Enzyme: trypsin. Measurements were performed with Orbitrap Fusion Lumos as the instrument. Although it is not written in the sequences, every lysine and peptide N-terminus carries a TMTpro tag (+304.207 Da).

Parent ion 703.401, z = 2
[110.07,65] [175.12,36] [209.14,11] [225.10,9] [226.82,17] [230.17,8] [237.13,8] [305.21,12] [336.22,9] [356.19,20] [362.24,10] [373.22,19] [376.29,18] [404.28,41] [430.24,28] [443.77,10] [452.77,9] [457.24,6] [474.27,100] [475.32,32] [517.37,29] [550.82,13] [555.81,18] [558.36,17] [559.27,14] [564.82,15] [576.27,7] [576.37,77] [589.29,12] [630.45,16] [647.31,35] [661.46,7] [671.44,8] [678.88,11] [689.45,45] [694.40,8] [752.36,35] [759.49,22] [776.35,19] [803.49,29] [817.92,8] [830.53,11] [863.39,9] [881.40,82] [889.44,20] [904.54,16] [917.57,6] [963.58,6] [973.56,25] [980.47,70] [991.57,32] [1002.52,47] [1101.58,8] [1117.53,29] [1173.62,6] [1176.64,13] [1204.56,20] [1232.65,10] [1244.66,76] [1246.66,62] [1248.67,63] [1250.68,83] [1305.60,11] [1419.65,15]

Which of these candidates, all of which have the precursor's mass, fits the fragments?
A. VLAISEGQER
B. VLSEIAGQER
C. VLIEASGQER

C (VLIEASGQER). Matched b and y ions per candidate: 6 for A, 6 for B and 12 for C.

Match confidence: near certain
Fragment assignments: 175.12 = y1, 305.21 = cleaved tag, 376.29 = a1, 404.28 = b1, 517.37 = b2, 576.27 = y5, 630.45 = b3, 647.31 = y6, 694.40 = prec-H2O^2, 759.49 = b4, 776.35 = y7, 830.53 = b5, 889.44 = y8, 917.57 = b6, 1002.52 = y9
Probable second peptide in the scan: GITINTSHVEYDTPTR, 3+, precursor 703.37. Ions: 373.22 = y3, 474.27 = y4, 475.32 = b2, 576.37 = b3, 589.29 = y5, 689.45 = b4, 752.36 = y6, 803.49 = b5, 881.40 = y7, 904.54 = b6, 980.47 = y8, 991.57 = b7, 1117.53 = y9, 1204.56 = y10, 1305.60 = y11, 1419.65 = y12